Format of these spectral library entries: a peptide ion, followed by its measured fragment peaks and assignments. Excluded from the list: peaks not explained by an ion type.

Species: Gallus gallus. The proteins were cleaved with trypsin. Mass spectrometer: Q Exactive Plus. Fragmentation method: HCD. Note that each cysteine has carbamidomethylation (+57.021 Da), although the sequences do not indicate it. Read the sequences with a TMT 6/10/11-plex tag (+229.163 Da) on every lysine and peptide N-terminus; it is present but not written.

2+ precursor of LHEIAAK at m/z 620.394
110.07[277] [imm H] 230.17[1000] [whole tag] 315.26[266] [a1] 343.25[414] [b1] 376.28[287] [y1] 380.19[45] [int. HEI] 447.31[159] [y2] 449.27[88] [y6++] 452.32[47] [a2] 480.31[98] [b2]
518.35[217] [y3] 609.35[196] [b3] 631.43[232] [y4] 722.44[109] [b4] 760.48[154] [y5] 793.47[97] [b5]
Probability correct: 0.99

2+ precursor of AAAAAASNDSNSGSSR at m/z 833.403
230.17[791] [whole tag] 273.21[378] [a1] 301.21[747] [b1] 372.25[763] [b2] 443.28[822] [b3] 514.32[599] [b4] 585.36[860] [b5] 589.26[290] [y6-H2O] 694.31[1000] [y7] 743.42[384] [b7]
824.39[486] [precursor-H2O++] 824.89[535] [precursor-NH3++] 972.50[673] [b9] 1010.40[359] [y10] 1081.44[644] [y11] 1152.48[470] [y12] 1223.52[792] [y13] 1294.54[476] [y14]
Probability correct: 0.99

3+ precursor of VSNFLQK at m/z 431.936
101.07[55] [imm Q] 120.08[1000] [imm F] 230.17[353] [whole tag] 244.16[47] [y2-NH3++] 301.24[64] [a1] 329.24[166] [b1] 376.28[658] [y1] 398.26[45] [b2-H2O] 416.27[194] [b2] 486.32[87] [y2-H2O]
487.31[312] [y2-NH3] 502.32[190] [a3] 504.33[731] [y2] 512.30[93] [b3-H2O] 530.31[943] [b3] 617.42[83] [y3] 649.39[433] [a4] 677.38[438] [b4]
Probability correct: 0.98

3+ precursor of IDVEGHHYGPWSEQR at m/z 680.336
110.07[1000] [imm H] 136.07[40] [imm Y] 158.09[23] [y1-NH3] 175.12[110] [y1] 230.17[208] [whole tag] 273.13[76] [int. HY-CO] 284.14[25] [int. PW] 286.15[25] [y2-NH3] 301.13[44] [int. HY] 303.18[127] [y2]
315.26[35] [a1] 440.74[52] [b6++] 458.28[127] [b2] 500.27[26] [b7-H2O++] 509.27[104] [b7++] 557.34[53] [b3] 580.26[72] [y9++] 619.31[40] [b9++] 674.33[27] [precursor-H2O+++] 674.66[53] [precursor-NH3+++]
686.39[139] [b4] 705.33[30] [y5] 743.41[231] [b5] 802.38[104] [y6] 852.47[178] [a6] 859.40[350] [y7] 880.47[290] [b6] 1022.47[352] [y8] 1159.53[62] [y9]
Probability correct: 0.99

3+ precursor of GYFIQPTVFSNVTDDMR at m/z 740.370
101.07[207] [imm Q] 120.08[398] [imm F] 136.08[171] [imm Y] 158.09[98] [y1-NH3] 171.11[144] [int. PT-CO] 175.12[302] [y1] 181.10[339] [int. PT-H2O] 199.11[131] [int. PT] 230.17[523] [whole tag] 306.16[729] [y2]
421.18[160] [y3] 450.25[270] [b2] 569.33[182] [a3] 597.32[1000] [b3] 637.26[161] [y5] 682.41[107] [a4] 710.41[598] [b4] 736.32[95] [y6] 746.34[175] [y13-H2O++] 838.46[686] [b5]
850.37[97] [y7] 937.40[235] [y8] 1018.54[113] [b7-H2O] 1084.46[395] [y9] 1183.53[121] [y10] 1284.58[68] [y11] 1381.63[164] [y12]
Probability correct: 0.99